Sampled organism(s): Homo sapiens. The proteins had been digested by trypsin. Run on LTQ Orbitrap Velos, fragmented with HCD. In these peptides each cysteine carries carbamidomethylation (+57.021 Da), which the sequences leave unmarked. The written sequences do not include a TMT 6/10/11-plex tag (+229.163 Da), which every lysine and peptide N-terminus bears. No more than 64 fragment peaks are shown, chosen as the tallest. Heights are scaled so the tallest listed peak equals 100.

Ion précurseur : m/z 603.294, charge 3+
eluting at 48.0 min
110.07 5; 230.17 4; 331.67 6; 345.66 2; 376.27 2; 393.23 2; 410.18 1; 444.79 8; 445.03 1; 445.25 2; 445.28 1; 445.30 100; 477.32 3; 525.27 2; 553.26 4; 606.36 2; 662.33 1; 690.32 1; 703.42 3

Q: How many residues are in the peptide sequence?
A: 11 residues.

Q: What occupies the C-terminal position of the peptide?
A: The residue is lysine (K).

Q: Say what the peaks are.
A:
376.27: y1 +K
477.32: y2 +T
606.36: y3 +E
703.42: y4 +P
393.23: b1 +Y
553.26: b2 +C
690.32: b3 +H
345.66: b3(2+)
410.18: b4(2+) +E
525.27: a2
662.33: a3
110.07: Imm-H
230.17: whole tag

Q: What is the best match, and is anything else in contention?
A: YCHEGNDPETK (0.99)

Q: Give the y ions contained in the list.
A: y1, y2, y3 and y4.

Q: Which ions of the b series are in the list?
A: b1, b2, b3 and b4.

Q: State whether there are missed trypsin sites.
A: No.